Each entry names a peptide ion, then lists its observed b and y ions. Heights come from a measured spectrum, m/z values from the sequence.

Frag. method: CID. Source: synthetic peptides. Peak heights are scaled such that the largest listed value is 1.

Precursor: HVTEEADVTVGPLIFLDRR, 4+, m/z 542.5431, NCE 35
166.114:0.012 y2^2
175.119:0.028 y1
187.115:0.022 y4^3
234.116:0.006 b4^2
236.138:0.008 y5^3
237.135:0.011 b2
280.169:0.012 y4^2
331.220:0.049 y2
334.156:0.037 b6^2
338.182:0.015 b3
362.885:0.010 y9^3
391.669:0.074 b7^2
395.908:0.036 y10^3
410.245:0.018 y6^2
429.591:0.142 y11^3
441.204:0.323 b8^2
446.247:0.022 y3
462.614:0.095 y12^3
466.787:0.035 y7^2
467.225:0.035 b4
491.727:0.269 b9^2
500.956:0.111 y13^3
515.314:0.180 y8^2
524.635:0.354 y14^3
543.825:0.001 y9^2
559.331:0.008 y4
567.649:0.013 y15^3
569.772:0.034 b11^2
593.359:0.494 y10^2
596.267:0.115 b5
610.663:0.022 y16^3
618.299:0.039 b12^2
643.883:1.000 y11^2
644.346:1.000 y17^3
665.018:0.029 b18^3
667.305:0.078 b6
677.369:0.018 y18^3
693.417:0.129 y12^2
731.383:0.019 b14^2
750.930:0.144 y13^2
782.332:0.231 b7
786.449:0.031 y14^2
804.917:0.006 b15^2
819.484:0.004 y6
861.459:0.006 b16^2
881.400:0.041 b8
915.491:0.005 y16^2
918.973:0.004 b17^2
932.568:0.002 y7
982.448:0.009 b9
1015.549:0.002 y18^2
1138.537:0.001 b11

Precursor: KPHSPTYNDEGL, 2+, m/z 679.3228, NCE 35
226.155:0.453 b2
318.166:0.030 y3
363.214:0.052 b3
406.208:0.003 b7^2
433.193:0.021 y4
450.246:0.079 b4
463.230:0.010 b8^2
520.743:0.103 b9^2
547.236:0.055 y5
547.299:0.055 b5
585.265:0.563 b10^2
613.775:0.322 b11^2
615.275:0.018 y11^2
648.346:0.045 b6
710.299:0.029 y6
811.347:0.112 y7
811.410:0.112 b7
908.400:0.156 y8
925.453:0.071 b8
995.432:0.111 y9
1040.480:0.191 b9
1132.491:1.000 y10
1169.522:0.031 b10
1226.544:0.005 b11
1229.543:0.019 y11

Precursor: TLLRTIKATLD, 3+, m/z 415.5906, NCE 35
134.045:0.034 y1
215.139:0.094 b2
242.666:0.004 b4^2
247.129:0.005 y2
274.158:0.001 y5^2
293.190:0.002 b5^2
328.223:0.009 b3
330.700:0.002 y6^2
348.177:0.002 y3
349.732:0.015 b6^2
381.224:0.002 y7^2
413.779:0.001 b7^2
419.214:0.001 y4
449.298:0.019 b8^2
459.274:0.017 y8^2
484.324:0.012 b4
499.821:0.030 b9^2
515.816:1.000 y9^2
547.309:0.057 y5
556.364:0.273 b10^2
572.358:0.068 y10^2
585.372:0.006 b5
660.393:0.002 y6
698.456:0.056 b6
761.440:0.001 y7
826.551:0.002 b7
897.588:0.024 b8

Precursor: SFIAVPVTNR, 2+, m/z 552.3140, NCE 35
175.119:0.002 y1
235.108:0.048 b2
289.162:0.010 y2
293.669:0.003 y5^2
343.203:0.004 y6^2
348.192:0.082 b3
378.722:0.001 y7^2
390.210:0.012 y3
419.229:0.142 b4
435.264:0.140 y8^2
489.278:0.010 y4
508.798:0.010 y9^2
518.297:0.679 b5
586.331:1.000 y5
615.350:0.007 b6
685.399:0.139 y6
714.419:0.010 b7
756.436:0.167 y7
815.466:0.012 b8
869.520:0.049 y8
929.509:0.005 b9
1016.589:0.001 y9

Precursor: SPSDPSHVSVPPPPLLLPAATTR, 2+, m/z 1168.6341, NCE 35
377.214:0.001 y3
387.151:0.003 b4
448.251:0.001 y4
484.204:0.001 b5
519.289:0.002 y5
571.236:0.004 b6
575.353:0.006 y11^2
594.288:0.004 b12^2
616.341:0.026 y6
623.880:0.001 y12^2
672.406:0.013 y13^2
691.341:0.005 b14^2
708.295:0.011 b7
729.425:0.013 y7
765.456:0.002 y15^2
804.425:0.003 b16^2
807.363:0.064 b8
842.509:0.009 y8
883.520:0.004 y17^2
894.395:0.037 b9
909.493:0.007 b18^2
955.594:0.009 y9
975.562:0.210 y19^2
980.531:0.008 b20^2
993.464:0.455 b10
1031.054:0.005 b21^2
1033.076:0.026 y20^2
1052.646:0.015 y10
1076.592:0.045 y21^2
1081.578:0.022 b22^2
1090.516:0.029 b11
1149.699:0.029 y11
1187.569:0.009 b12
1246.752:0.062 y12
1284.622:0.005 b13
1343.805:1.000 y13
1381.675:0.002 b14
1442.873:0.032 y14
1494.759:0.003 b15
1529.905:0.114 y15
1607.843:0.008 b16
1628.973:0.017 y16
1720.927:0.022 b17
1766.032:0.003 y17
1817.980:0.001 b18
1853.064:0.001 y18
1889.017:0.001 b19
1950.117:0.003 y19
1960.054:0.002 b20

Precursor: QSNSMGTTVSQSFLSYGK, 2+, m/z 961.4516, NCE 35
330.141:0.030 b3
367.198:0.078 y3
417.173:0.025 b4
454.230:0.187 y4
548.213:0.046 b5
558.290:0.022 y10^2
567.314:0.119 y5
605.235:0.034 b6
608.814:0.014 y11^2
659.338:0.019 y12^2
706.282:0.017 b7
714.382:0.117 y6
753.369:0.042 y14^2
796.885:0.056 y15^2
801.414:0.236 y7
807.330:0.025 b8
897.422:0.107 y17^2
906.399:0.092 b9
929.473:0.465 y8
993.431:0.012 b10
1016.505:1.000 y9
1115.573:0.251 y10
1121.489:0.041 b11
1208.521:0.015 b12
1216.621:0.311 y11
1317.668:0.121 y12
1355.590:0.017 b13
1374.690:0.412 y13
1468.674:0.034 b14
1505.730:0.075 y14
1555.706:0.028 b15
1592.762:0.042 y15
1706.805:0.017 y16
1718.769:0.039 b16
1775.791:0.039 b17
1793.837:0.023 y17

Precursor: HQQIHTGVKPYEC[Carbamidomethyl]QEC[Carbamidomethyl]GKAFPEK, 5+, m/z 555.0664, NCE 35
187.108:0.012 y3^2
240.474:0.051 y6^3
249.130:0.066 b6^3
254.137:0.002 b4^2
259.482:0.009 y7^3
266.125:0.110 b2
268.137:0.052 b7^3
276.155:0.029 y2
296.160:0.011 y5^2
301.159:0.008 b8^3
322.667:0.341 b5^2
360.208:0.019 y6^2
373.191:0.528 b6^2
373.208:0.528 y3
376.209:0.128 b10^3
388.719:0.053 y7^2
394.183:0.094 b3
398.525:0.020 y10^3
401.701:0.073 b7^2
430.563:0.078 b11^3
451.236:0.094 b8^2
451.869:0.100 y11^3
468.734:0.626 y8^2
473.577:0.084 b12^3
494.883:0.041 y12^3
507.267:0.457 b4
515.283:0.084 b9^2
520.277:0.191 y4
526.921:0.334 b13^3
533.255:0.267 y9^2
563.809:0.075 b10^2
569.607:0.128 b14^3
581.589:0.429 y14^3
591.314:0.313 y5
597.285:0.202 y10^2
624.287:0.139 y15^3
644.326:0.110 b5
657.310:1.000 y16^3
665.965:0.121 b16^3
676.317:0.266 y17^3
677.300:0.528 y11^2
684.972:0.146 b17^3
719.409:0.061 y6
727.670:0.082 b18^3
741.821:0.226 y12^2
745.374:0.156 b6
751.349:0.067 b19^3
755.686:0.104 y19^3
776.430:0.133 y7
793.380:0.035 y20^3
800.372:0.314 b20^3
802.395:0.015 b7
823.353:0.089 y13^2
853.907:0.096 b14^2
871.879:0.404 y14^2
901.464:0.059 b8
918.428:0.096 b15^2
935.927:0.047 y15^2
936.461:0.074 y8
985.461:0.011 y16^2
1013.972:0.016 y17^2
1026.954:0.045 b17^2
1029.559:0.004 b9
1065.503:0.012 y9
1133.025:0.003 y19^2
1193.562:0.016 y10
1248.581:0.001 b21^2
1253.596:0.001 y21^2
1353.593:0.011 y11
1418.718:0.001 b12
1482.635:0.002 y12
1645.698:0.004 y13
1742.751:0.005 y14

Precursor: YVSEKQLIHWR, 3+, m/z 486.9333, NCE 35
175.119:0.010 y1
181.103:0.001 y2^2
249.632:0.018 y3^2
263.139:0.049 b2
304.158:0.003 b5^2
306.174:0.009 y4^2
350.171:0.008 b3
361.198:0.037 y2
362.716:0.011 y5^2
368.187:0.002 b6^2
426.746:0.013 y6^2
479.214:0.009 b4
481.271:0.031 b8^2
490.793:0.016 y7^2
498.257:0.091 y3
549.801:0.015 b9^2
555.314:0.024 y8^2
598.830:1.000 y9^2
607.309:0.025 b5
611.341:0.029 y4
642.840:0.008 b10^2
648.365:0.090 y10^2
724.425:0.018 y5
735.367:0.008 b6
848.451:0.018 b7
852.484:0.016 y6
961.535:0.006 b8
980.579:0.002 y7
1098.594:0.001 b9

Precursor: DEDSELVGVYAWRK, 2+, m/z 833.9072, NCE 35
245.077:0.011 b2
303.214:0.021 y2
360.104:0.034 b3
440.245:0.005 y7^2
447.136:0.021 b4
489.293:0.062 y3
546.322:0.038 y9^2
560.330:0.131 y4
576.178:0.055 b5
610.843:0.015 y10^2
654.359:0.250 y11^2
689.262:0.146 b6
711.872:0.157 y12^2
723.394:0.470 y5
760.854:0.029 b13^2
776.394:0.237 y13^2
788.331:0.098 b7
822.462:0.080 y6
845.352:0.037 b8
879.484:1.000 y7
944.421:0.061 b9
978.552:0.409 y8
1091.636:0.205 y9
1107.484:0.020 b10
1178.521:0.017 b11
1220.679:0.040 y10
1307.711:0.017 y11
1364.600:0.009 b12
1422.738:0.017 y12
1520.702:0.034 b13
1551.780:0.001 y13

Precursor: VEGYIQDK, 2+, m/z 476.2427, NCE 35
147.113:0.007 y1
229.118:0.280 b2
252.145:0.001 y4^2
262.140:0.021 y2
286.140:0.025 b3
333.676:0.001 y5^2
362.187:0.003 y6^2
390.198:0.042 y3
426.709:0.017 y7^2
449.203:0.036 b4
503.282:0.117 y4
562.287:0.015 b5
666.346:0.036 y5
690.346:0.011 b6
723.367:1.000 y6
805.373:0.028 b7
852.410:0.093 y7

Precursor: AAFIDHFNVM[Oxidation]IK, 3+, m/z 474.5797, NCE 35
143.081:0.260 b2
147.113:0.004 y1
204.120:0.001 y3^2
260.197:0.006 y2
290.150:0.194 b3
310.675:0.003 y5^2
328.164:0.009 b6^2
401.698:0.013 b7^2
403.234:0.102 b4
407.232:0.026 y3
452.739:0.101 y7^2
458.719:0.030 b8^2
506.301:0.027 y4
510.253:0.493 y8^2
518.261:0.022 b5
566.795:1.000 y9^2
581.771:0.013 b10^2
620.344:0.032 y5
655.320:0.017 b6
675.847:0.657 y11^2
767.412:0.024 y6
802.388:0.002 b7
904.471:0.004 y7
916.431:0.003 b8
1019.498:0.003 y8

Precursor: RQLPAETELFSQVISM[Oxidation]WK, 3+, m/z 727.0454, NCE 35
284.133:0.053 y4^2
285.167:0.018 b2
333.192:0.154 y2
340.675:0.033 y5^2
348.195:0.031 b6^2
390.210:0.031 y6^2
398.251:0.054 b3
454.239:0.090 y7^2
463.241:0.063 b8^2
480.228:0.249 y3
495.304:0.036 b4
497.755:0.038 y8^2
519.783:0.121 b9^2
566.341:0.044 b5
567.260:0.594 y4
571.289:0.110 y9^2
593.317:0.084 b10^2
627.831:0.136 y10^2
680.344:0.499 y5
692.352:0.146 y11^2
695.383:0.446 b6
700.862:0.302 b12^2
750.396:1.000 b13^2
779.412:0.180 y6
796.431:0.161 b7
806.938:0.584 b14^2
807.398:0.584 y13^2
842.916:0.122 y14^2
850.454:0.351 b15^2
891.443:0.064 y15^2
907.471:0.187 y7
923.972:0.548 b16^2
925.474:0.278 b8
994.503:0.123 y8
1012.014:0.039 y17^2
1038.558:0.111 b9
1141.571:0.094 y9
1185.626:0.042 b10
1254.655:0.005 y10
1272.658:0.013 b11
1400.717:0.011 b12
1484.745:0.003 y12
1499.785:0.005 b13
1613.788:0.002 y13

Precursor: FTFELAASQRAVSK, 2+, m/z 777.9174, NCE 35
234.145:0.082 y2
249.123:0.114 b2
333.213:0.146 y3
388.225:0.057 y7^2
396.192:0.081 b3
404.250:0.115 y4
459.262:0.060 y9^2
515.804:0.101 y10^2
525.234:0.152 b4
560.352:0.264 y5
576.296:0.300 b10^2
580.325:0.177 y11^2
638.318:0.124 b5
653.859:0.771 y12^2
661.349:0.175 b12^2
688.410:0.426 y6
704.865:0.439 b13^2
709.356:0.121 b6
780.393:0.016 b7
846.479:0.900 y8
867.425:0.136 b8
917.516:1.000 y9
995.483:0.113 b9
1030.600:0.507 y10
1151.584:0.152 b10
1159.643:0.177 y11
1222.621:0.178 b11
1306.711:0.103 y12
1321.690:0.881 b12
1407.759:0.086 y13
1408.722:0.298 b13

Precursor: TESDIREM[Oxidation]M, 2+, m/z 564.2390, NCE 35
231.098:0.391 b2
291.622:0.001 y4^2
297.094:0.040 y2
318.130:0.042 b3
348.164:0.002 y5^2
405.678:0.003 y6^2
416.196:0.009 b7^2
426.136:0.044 y3
433.157:0.088 b4
449.194:0.067 y7^2
489.713:0.269 b8^2
513.715:0.021 y8^2
546.241:0.292 b5
582.237:0.229 y4
695.321:0.158 y5
702.342:0.094 b6
810.348:0.115 y6
831.384:0.058 b7
897.380:1.000 y7
978.420:0.045 b8
1026.423:0.005 y8